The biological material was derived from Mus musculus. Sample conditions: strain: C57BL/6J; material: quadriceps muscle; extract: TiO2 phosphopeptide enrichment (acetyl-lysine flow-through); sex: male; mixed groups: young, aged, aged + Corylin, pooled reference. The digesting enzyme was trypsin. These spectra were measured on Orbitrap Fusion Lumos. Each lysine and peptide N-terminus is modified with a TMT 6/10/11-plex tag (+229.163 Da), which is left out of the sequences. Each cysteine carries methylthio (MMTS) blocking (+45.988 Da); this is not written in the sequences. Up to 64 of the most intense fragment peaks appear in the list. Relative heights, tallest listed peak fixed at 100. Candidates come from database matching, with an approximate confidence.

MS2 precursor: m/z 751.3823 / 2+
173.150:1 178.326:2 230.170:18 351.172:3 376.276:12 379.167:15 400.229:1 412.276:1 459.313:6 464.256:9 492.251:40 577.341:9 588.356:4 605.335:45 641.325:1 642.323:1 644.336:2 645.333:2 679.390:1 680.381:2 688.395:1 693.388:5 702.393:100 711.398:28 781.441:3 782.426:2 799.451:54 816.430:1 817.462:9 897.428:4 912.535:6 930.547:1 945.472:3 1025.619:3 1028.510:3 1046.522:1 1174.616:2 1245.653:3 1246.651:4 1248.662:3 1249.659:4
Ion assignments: 376.28: y1 | 897.43: y5 | 379.17: b1 | 492.25: b2 | 605.34: b3 | 702.39: b4 | 816.43: b5 | 945.47: b6 | 459.31: y2-H3PO4 | 588.36: y3-H3PO4 | 799.45: y5-H3PO4 | 400.23: y5-H3PO4^2 | 912.54: y6-H3PO4 | 1025.62: y7-H3PO4 | 1028.51: b7-H3PO4 | 351.17: a1 | 464.26: a2 | 577.34: a3 | 230.17: tag ion
Best hit: CIIPNET(ph)K, 0.50; or CLIPNET(ph)K, 0.50
Precursor neutral mass: 1500.750 Da